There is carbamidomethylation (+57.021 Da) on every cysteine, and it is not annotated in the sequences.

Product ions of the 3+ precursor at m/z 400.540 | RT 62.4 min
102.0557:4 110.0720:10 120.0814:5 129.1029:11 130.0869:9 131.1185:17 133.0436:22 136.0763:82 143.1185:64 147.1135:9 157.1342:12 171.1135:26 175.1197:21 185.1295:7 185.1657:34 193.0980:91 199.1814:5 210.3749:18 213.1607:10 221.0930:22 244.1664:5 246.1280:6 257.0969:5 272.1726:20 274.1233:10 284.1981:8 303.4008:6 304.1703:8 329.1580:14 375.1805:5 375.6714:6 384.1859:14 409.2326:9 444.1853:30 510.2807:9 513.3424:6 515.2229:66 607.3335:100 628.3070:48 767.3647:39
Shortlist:
1) GYVICPTHPR, probability 99%
Mods: only the fixed ones
Chemical formula: C53H82N16O14S
Monoisotopic mass: 1198.5917 Da
Matched intensity: 58%
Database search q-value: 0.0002
Neutral mass: 1198.598 Da
Residues the ladder does not order: G1-Y2, V3-I4
Marked peaks:
immonium H 110.0720
immonium C(cam) 133.0436
immonium Y 136.0763
y1 175.1197
int(VI-CO) 185.1657
a2 193.0980
int(VI) 213.1607
b2 221.0930
int(IC-CO) 246.1280
y2 272.1726
int(IC) 274.1233
y5^2 304.1703
y6-H2O^2 375.1805
y6-NH3^2 375.6714
y6^2 384.1859
y3 409.2326
y4 510.2807
y5 607.3335
y6 767.3647

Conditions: Organism: Drosophila melanogaster. The protease here was trypsin. The fragmentation method was HCD.